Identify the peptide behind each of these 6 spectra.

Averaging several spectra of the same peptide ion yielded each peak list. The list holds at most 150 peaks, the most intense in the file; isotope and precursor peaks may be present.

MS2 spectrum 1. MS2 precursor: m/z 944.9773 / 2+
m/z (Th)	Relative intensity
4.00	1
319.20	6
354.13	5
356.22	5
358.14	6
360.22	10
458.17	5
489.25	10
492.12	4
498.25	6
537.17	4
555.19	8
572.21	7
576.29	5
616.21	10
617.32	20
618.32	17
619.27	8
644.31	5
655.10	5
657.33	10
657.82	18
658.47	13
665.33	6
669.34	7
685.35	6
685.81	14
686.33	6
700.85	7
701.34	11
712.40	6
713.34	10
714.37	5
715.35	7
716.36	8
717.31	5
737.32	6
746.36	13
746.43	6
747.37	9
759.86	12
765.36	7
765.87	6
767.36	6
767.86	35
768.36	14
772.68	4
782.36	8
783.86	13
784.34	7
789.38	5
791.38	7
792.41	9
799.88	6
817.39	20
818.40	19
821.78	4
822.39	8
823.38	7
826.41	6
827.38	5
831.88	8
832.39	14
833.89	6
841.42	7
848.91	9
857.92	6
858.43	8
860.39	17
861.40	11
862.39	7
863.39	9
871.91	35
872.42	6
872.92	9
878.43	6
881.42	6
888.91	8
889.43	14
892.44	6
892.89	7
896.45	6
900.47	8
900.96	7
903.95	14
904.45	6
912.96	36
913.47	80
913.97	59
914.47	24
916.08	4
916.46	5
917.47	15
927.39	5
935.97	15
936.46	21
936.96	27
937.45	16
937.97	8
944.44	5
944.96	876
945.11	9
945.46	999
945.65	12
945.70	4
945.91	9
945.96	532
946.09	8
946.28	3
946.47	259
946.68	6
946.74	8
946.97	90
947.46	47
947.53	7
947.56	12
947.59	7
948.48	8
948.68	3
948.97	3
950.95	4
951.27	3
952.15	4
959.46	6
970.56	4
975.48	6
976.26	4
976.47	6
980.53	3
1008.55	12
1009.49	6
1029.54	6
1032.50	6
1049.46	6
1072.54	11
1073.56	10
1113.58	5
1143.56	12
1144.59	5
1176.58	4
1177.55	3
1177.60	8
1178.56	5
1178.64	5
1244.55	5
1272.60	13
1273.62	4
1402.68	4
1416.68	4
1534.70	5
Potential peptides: {"LLEYGHM(ox)LVAEQENVK": "confident, 99%"}
PTMs: oxidation on M7
Chemical formula: C83H133N21O27S
From protein: Ribulose bisphosphate carboxylase/oxygenase activase, chloroplastic (RCA1, Q9ZT00)
Explained peaks:
y3 +NVK	360.22
y4 +E	489.25
y5 +Q	617.32
y6 +E	746.36
y7 +A	817.39
y8 +V	916.46
y9 +L	1029.54
y10 +M(ox)	1176.58
y11++ +H	657.33
y13++ +YG	767.36
y14++ +E	831.88
b3 +LLE	356.22
b5 +YG	576.29
b7 +HM(ox)	860.39
b9 +LV	1072.54
b10 +A	1143.56
b11 +E	1272.60
b12++ +Q	700.85
b13++ +E	765.36
b14++ +N	822.39
b15++ +V	871.91
y14-CH4SO++	799.88
y14-NH3++	823.38
b9-CH4SO	1008.55
b15-NH3++	863.39
a7	832.39
precursor-CH4SO++	912.96
precursor-H2O++	935.97
precursor-NH3++	936.46
precursor++	944.96
b12++ 13C	701.34
y6 13C	747.37
b13++ 13C	765.87
y7 13C	818.40
b7 13C	861.40
b7 13C2	862.39
b15++ 13C	872.42
b15++ 13C2	872.92
precursor-NH3++ 13C	936.96
precursor-NH3++ 13C2	937.45
precursor-NH3++ 13C3	937.97
precursor++ 13C	945.46
b11 13C	1273.62

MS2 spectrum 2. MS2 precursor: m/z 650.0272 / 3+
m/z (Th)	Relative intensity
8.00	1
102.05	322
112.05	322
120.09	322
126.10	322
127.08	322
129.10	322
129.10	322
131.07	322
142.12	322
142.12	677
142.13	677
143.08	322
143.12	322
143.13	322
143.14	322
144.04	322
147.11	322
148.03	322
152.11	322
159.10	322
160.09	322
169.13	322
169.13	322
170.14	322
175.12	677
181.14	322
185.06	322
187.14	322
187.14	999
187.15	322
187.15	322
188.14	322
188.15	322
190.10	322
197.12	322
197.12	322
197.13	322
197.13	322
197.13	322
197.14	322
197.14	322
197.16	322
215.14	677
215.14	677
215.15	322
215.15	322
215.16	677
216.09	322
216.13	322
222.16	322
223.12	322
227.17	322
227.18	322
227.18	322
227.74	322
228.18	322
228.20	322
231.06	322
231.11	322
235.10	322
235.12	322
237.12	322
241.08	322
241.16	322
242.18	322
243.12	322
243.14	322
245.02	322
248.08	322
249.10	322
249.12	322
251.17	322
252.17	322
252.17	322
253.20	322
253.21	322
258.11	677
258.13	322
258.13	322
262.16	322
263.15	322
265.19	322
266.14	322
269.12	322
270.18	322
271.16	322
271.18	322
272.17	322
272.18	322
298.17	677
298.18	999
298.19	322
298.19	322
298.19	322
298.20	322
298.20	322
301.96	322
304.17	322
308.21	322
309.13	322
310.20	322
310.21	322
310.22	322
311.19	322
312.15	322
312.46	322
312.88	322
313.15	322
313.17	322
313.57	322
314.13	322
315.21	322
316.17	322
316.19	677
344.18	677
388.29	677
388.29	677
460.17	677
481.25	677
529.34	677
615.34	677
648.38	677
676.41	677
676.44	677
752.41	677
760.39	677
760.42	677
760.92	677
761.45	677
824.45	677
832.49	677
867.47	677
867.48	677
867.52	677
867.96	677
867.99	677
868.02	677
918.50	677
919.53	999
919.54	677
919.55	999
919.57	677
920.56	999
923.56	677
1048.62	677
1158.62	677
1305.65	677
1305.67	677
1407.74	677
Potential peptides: {"LTTLLTEQESALMELKK": "confident, 99%"}
PTMs: none
Chemical formula: C85H150N20O29S
Explained peaks:
y1 +K	147.11
y3 +LK	388.29
y5 +ME	648.38
y6 +L	761.45
y7 +A	832.49
y8 +S	919.53
y11 +EQE	1305.67
y13++ +LT	760.42
y15++ +TL	867.47
b2 +LT	215.14
b3 +T	316.19
y1-H2O	129.10
y10-H2O	1158.62
b2-H2O	197.13
b3-H2O	298.17
a2	187.14
internal ALM	316.17
internal LTE	344.18
imm(E)	102.05
y13++ 13C	760.92

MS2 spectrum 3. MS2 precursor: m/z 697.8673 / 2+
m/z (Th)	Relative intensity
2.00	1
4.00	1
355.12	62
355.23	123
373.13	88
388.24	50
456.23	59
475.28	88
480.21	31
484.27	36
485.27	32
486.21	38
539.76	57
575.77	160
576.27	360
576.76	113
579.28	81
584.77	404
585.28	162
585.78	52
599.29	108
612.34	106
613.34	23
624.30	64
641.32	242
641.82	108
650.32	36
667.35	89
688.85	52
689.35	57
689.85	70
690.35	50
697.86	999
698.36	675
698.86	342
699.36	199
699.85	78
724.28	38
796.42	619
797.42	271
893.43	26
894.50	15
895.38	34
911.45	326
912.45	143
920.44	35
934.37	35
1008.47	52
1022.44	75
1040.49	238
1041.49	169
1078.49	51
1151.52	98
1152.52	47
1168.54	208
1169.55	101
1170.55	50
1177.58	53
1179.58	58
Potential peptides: {"LLQEDPSHSAVAK": "confident, 99%"}
PTMs: none
Chemical formula: C60H99N17O21
Explained peaks:
y4	388.24
y5 +S	475.28
y6 +H	612.34
y8 +PS	796.42
y9 +D	911.45
y9++	456.23
y10 +E	1040.49
y11 +Q	1168.54
y11++	584.77
y12++ +L	641.32
b3 +LLQ	355.23
b4 +E	484.27
b5 +D	599.29
b8 +PSH	920.44
b10 +SA	1078.49
b10++	539.76
b11 +V	1177.58
y9-H2O	893.43
y11-NH3	1151.52
y11-H2O++	575.77
y11-NH3++	576.27
precursor-H2O++	688.85
precursor-NH3++	689.35
precursor++	697.86
internal QED-H2O	355.12
internal QED	373.13
internal PSHSA	480.21
internal LQED	486.21
internal PSHSAV	579.28
y11-NH3++ 13C	576.76
y11++ 13C	585.28
y11++ 13C2	585.78
y6 13C	613.34
y12++ 13C	641.82
precursor-NH3++ 13C	689.85
precursor-NH3++ 13C2	690.35
precursor++ 13C	698.36
precursor++ 13C2	698.86
precursor++ 13C3	699.36
y8 13C	797.42
y9 13C	912.45
y10 13C	1041.49
y11-NH3 13C	1152.52
y11 13C	1169.55
y11 13C2	1170.55

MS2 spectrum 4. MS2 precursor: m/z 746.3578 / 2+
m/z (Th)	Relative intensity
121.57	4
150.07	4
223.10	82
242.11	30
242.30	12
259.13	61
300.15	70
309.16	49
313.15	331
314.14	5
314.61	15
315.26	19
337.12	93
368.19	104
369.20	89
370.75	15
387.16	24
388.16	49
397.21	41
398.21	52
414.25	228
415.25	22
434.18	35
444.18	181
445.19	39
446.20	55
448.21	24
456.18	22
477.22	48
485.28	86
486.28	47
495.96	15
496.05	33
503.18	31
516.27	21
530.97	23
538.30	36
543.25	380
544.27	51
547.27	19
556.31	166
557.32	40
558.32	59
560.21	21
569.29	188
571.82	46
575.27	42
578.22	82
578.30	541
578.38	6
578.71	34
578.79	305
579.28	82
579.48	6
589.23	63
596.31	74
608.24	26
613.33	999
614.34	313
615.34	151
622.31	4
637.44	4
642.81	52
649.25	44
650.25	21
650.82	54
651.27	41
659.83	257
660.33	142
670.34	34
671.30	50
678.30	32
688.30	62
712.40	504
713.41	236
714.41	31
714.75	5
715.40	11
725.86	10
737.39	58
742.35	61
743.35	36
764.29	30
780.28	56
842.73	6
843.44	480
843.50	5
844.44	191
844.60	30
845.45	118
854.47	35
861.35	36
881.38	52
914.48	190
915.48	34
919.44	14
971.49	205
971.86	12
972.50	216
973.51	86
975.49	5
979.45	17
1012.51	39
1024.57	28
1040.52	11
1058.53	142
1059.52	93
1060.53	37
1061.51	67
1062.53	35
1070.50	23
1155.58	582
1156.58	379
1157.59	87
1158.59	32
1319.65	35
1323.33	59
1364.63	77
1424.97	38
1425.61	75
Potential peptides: {"(ac)-MYPSGAMVGAAPAAR": "confident, 99%"}
PTMs: acetylation on the N-terminus
Chemical formula: C64H102N18O19S2
Explained peaks:
y4	414.25
y5 +A	485.28
y6 +A	556.31
y7 +G	613.33
y8 +V	712.40
y9 +M	843.44
y10 +A	914.48
y11 +G	971.49
y12 +S	1058.53
y13 +P	1155.58
y13++	578.30
y14++ +Y	659.83
b2 +(ac)-MY	337.12
b3 +P	434.18
b5 +SG	578.22
b6 +A	649.25
b7 +M	780.28
y4-NH3	397.21
y7-NH3	596.31
y12-H2O	1040.52
y13-H2O++	569.29
y14-H2O++	650.82
b4-H2O	503.18
b5-H2O	560.21
b8-H2O	861.35
internal PSG	242.11
internal PSGA	313.15
internal PSGAMV	543.25
y4 13C	415.25
y5 13C	486.28
y6 13C	557.32
y13++ 13C	578.79
y7 13C	614.34
y7 13C2	615.34
b6 13C	650.25
y14++ 13C	660.33
y8 13C	713.41
y8 13C2	714.41
y8 13C3	715.40
y9 13C	844.44
y9 13C2	845.45
y10 13C	915.48
y11 13C	972.50
y11 13C2	973.51
y12 13C	1059.52
y12 13C2	1060.53
y13 13C	1156.58
y13 13C2	1157.59
y13 13C3	1158.59

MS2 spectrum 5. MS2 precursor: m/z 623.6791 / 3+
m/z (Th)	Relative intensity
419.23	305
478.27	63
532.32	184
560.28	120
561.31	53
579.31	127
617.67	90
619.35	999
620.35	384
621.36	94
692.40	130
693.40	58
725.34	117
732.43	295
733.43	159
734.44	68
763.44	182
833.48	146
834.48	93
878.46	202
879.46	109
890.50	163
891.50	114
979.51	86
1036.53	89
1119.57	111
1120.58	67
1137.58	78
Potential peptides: {"LLHNTLADTGTISLPFR": "confident, 99%"}
PTMs: none
Chemical formula: C84H137N23O25
Explained peaks:
y3 +PFR	419.23
y4 +L	532.32
y5 +S	619.35
y6 +I	732.43
y7 +T	833.48
y8 +G	890.50
b4	478.27
b5 +T	579.31
b6 +L	692.40
b7 +A	763.44
b8 +D	878.46
b9 +T	979.51
b10 +G	1036.53
b11 +T	1137.58
b5-H2O	561.31
b11-H2O	1119.57
b11-H2O++	560.28
precursor-H2O+++	617.67
y5 13C	620.35
y5 13C2	621.36
b6 13C	693.40
y6 13C	733.43
y6 13C2	734.44
y7 13C	834.48
b8 13C	879.46
y8 13C	891.50
b11-H2O 13C	1120.58

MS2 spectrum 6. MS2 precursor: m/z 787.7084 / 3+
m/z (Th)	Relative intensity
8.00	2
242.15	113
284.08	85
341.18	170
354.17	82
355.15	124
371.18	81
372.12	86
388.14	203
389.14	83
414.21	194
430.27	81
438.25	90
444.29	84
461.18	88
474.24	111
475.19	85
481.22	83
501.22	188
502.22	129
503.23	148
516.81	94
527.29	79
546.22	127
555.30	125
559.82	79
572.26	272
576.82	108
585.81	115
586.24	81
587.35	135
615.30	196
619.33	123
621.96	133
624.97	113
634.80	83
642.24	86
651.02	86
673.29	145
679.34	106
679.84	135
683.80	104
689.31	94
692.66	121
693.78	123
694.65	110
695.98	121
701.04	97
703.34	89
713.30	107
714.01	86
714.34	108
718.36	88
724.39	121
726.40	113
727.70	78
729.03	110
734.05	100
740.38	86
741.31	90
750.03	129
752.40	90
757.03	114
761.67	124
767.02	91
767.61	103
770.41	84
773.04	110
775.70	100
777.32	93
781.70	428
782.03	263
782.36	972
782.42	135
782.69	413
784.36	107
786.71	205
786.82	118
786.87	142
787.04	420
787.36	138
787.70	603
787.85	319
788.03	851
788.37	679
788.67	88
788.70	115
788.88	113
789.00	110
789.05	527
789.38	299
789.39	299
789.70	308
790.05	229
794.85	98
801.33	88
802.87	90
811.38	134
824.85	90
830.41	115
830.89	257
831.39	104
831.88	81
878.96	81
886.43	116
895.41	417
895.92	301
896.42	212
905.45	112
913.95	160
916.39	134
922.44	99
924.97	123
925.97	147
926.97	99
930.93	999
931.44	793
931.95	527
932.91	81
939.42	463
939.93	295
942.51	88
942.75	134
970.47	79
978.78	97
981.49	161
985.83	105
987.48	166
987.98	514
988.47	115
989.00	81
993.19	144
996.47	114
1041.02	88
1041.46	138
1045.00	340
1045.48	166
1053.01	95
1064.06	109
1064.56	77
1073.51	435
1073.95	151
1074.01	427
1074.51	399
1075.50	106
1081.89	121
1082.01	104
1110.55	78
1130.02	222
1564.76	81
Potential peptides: {"NTGDIAESSEQVGHYWLELGR": "confident, 99%"}
PTMs: none
Chemical formula: C102H153N29O36
Explained peaks:
y5	587.35
y8 +HYW	1073.51
y10++ +VG	615.30
y11++ +Q	679.34
y14++ +SSE	830.89
y15++ +E	895.41
y16++ +A	930.93
y17++ +I	987.48
y18++ +D	1045.00
b4	388.14
b5 +I	501.22
b6 +A	572.26
b14++	713.30
b15++ +Y	794.85
y15-H2O++	886.43
y16-NH3++	922.44
precursor-H2O+++	781.70
precursor+++	787.70
b4 13C	389.14
b5 13C	502.22
y11++ 13C	679.84
precursor-H2O+++ 13C	782.03
precursor+++ 13C	788.03
precursor+++ 13C2	788.37
precursor+++ 13C3	788.70
y14++ 13C	831.39
y15++ 13C	895.92
y15++ 13C2	896.42
y16++ 13C	931.44
y16++ 13C2	931.95
y18++ 13C	1045.48
y8 13C	1074.51
y8 13C2	1075.50

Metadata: Taxonomy: Zea mays. How were the ions fragmented? By CID.